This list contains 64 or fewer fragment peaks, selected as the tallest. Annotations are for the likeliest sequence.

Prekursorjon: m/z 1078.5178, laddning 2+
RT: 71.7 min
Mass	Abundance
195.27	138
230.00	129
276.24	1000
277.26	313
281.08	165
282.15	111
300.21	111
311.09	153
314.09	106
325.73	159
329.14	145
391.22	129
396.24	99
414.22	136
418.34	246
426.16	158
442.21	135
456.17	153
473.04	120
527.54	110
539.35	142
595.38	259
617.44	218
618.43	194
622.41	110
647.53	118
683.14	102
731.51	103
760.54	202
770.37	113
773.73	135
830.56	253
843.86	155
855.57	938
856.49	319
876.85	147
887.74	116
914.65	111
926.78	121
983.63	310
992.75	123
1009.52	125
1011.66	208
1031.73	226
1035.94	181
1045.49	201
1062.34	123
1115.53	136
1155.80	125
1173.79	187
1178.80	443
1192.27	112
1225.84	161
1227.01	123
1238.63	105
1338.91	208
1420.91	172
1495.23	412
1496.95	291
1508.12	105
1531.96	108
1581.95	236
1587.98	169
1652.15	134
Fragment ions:
m/z 276.24: y(2) +TR
m/z 391.22: y(3) +N(+0.98)
m/z 595.38: y(5) +GF
m/z 855.57: y(7) +PY
m/z 983.63: y(8) +Q
m/z 1225.84: y(10) +NQ
m/z 1338.91: y(11) +L
m/z 1495.23: y(13) +GV
m/z 1581.95: y(14) +S
m/z 1045.49: b(11)
m/z 1173.79: b(12) +Q
m/z 1420.91: y(12)-NH3
m/z 1155.80: b(12)-H2O
m/z 418.34: a(5)
m/z 856.49: y(7) iso1
m/z 1227.01: y(10) iso1
Ranking:
* GTVSTESGVLNQQPYGFN(+0.98)TR, 98%
PTMs: deamidation on N18
Elemental formula: C92H142N26O34
Calculated monoisotopic mass: 2155.0182 Da
Precursor mass error: +1.3 ppm
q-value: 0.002
Order not shown by the fragments: G1-E6, G8-V9, P14-Y15, G16-F17, T19-R20

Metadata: Cleaved with trypsin. Which fragmentation method? HCD. MS2 resolution: low (0.5 m/z tolerance).